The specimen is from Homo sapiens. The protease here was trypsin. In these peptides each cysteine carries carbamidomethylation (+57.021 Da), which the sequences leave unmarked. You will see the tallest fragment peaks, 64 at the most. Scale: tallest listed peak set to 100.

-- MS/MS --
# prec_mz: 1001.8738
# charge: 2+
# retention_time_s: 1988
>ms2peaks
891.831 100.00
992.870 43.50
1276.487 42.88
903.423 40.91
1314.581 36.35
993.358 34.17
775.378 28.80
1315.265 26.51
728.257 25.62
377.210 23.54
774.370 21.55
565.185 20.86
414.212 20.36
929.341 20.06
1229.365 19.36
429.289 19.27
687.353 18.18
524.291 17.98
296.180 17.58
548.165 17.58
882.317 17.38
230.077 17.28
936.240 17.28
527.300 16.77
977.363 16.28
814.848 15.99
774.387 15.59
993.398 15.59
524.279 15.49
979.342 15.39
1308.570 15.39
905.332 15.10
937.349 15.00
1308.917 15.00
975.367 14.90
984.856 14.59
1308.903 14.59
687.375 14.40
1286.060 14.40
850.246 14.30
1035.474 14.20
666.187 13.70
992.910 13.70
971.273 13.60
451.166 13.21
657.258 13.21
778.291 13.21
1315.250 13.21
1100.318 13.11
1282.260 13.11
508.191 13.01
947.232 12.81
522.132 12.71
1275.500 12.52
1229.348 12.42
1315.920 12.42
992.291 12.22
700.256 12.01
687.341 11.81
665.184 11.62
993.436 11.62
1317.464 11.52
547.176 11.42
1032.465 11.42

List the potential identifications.
GYNDDYY(+79.97)EESYFTTR
Confidence in the match: 95%

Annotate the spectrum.
377.21 y3 +TTR | 524.28 y4 +F | 687.34 y5 +Y | 774.37 y6 +S | 903.42 y7 +E | 1032.47 y8 +E | 1275.50 y9 +Y(+79.97) | 891.83 y13 2+ | 565.19 b5 | 728.26 b6 +Y | 971.27 b7 +Y(+79.97) | 1100.32 b8 +E | 1229.37 b9 +E | 547.18 b5-H2O | 548.17 b5-NH3 | 700.26 a6 | 992.87 precursor-H2O 2+ | 993.36 precursor-NH3 2+ | 665.18 YY(+79.97)EE internal

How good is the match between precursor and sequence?
The theoretical value, m/z 1001.8726, yields a relative error of +1.2 ppm.

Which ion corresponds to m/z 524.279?
The peak at m/z 524.279 belongs to y4, i.e. the last 4 residues (FTTR), charge 1+.

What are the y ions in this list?
y3, y4, y5, y6, y7, y8, y9 and y13.